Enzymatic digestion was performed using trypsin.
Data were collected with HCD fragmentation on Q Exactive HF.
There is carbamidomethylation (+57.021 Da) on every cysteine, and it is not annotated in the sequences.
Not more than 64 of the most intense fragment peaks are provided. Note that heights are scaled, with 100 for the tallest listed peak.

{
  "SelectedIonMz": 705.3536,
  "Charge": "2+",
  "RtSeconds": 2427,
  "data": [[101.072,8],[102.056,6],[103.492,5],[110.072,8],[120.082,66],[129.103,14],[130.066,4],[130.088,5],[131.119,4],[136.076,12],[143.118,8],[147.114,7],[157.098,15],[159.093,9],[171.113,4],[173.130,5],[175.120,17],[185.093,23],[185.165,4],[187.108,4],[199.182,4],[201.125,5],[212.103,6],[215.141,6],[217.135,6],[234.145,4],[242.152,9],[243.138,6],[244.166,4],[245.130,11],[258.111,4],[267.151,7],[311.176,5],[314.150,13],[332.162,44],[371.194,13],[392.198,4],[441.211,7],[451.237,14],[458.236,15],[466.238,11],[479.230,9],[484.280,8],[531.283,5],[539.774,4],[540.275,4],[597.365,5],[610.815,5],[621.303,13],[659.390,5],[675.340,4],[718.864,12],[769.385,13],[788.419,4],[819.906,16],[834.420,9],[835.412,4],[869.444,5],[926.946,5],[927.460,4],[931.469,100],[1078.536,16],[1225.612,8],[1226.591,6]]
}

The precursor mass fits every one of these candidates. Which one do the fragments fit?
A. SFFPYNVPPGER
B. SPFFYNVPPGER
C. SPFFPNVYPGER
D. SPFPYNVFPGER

Answer: C (SPFFPNVYPGER).

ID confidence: confident, 99%
Marked peaks:
y8 931.469
imm(F) 120.082
b3 332.162
b2 185.093
y1 175.120
y9 1078.536
y4 458.236
a2 157.098
a4 451.237
b3-H2O 314.150
y5 621.303
imm(Y) 136.076
PF internal 245.130
y8++ 466.238
b4 479.230
y7 834.420
y10 1225.612
y4-NH3 441.211
PF-CO internal 217.135
imm(E) 102.056
PN internal 212.103
PNV internal 311.176
y9++ iso1 540.275
PFF internal 392.198
y9++ 539.774